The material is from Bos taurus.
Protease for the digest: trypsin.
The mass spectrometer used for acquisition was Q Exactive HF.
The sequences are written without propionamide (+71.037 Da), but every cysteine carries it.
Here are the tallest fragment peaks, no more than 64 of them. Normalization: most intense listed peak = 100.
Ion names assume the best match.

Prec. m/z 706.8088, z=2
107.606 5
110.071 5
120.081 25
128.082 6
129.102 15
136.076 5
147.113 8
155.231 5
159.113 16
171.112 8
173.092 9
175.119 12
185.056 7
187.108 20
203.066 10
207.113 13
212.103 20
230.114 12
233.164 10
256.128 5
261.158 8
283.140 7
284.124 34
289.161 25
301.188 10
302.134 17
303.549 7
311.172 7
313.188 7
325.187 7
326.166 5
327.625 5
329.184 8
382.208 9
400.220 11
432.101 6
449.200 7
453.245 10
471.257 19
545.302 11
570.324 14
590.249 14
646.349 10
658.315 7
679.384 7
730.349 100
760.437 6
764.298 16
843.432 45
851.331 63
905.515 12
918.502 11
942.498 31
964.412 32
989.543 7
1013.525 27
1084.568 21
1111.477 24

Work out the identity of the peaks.
175.119 (y1 +R), 289.161 (y2 +N), 590.249 (y5 +GED), 764.298 (y6 +C), 851.331 (y7 +S), 964.412 (y8 +L), 1111.477 (y9 +F), 203.066 (b2 +DS), 302.134 (b3 +V), 449.200 (b4 +F), 185.056 (b2-H2O), 284.124 (b3-H2O), 120.081 (imm. F)

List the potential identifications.
DSVFLSCGEDNR
Probability correct: 99%
Likely interfering peptide: ASAVAAVLPAGGSGER, 2+, precursor 706.88. Ions: 230.114 (b3), 400.220 (b5), 471.257 (b6), 570.324 (b7), 730.349 (y8), 843.432 (y9), 942.498 (y10), 1084.568 (y12)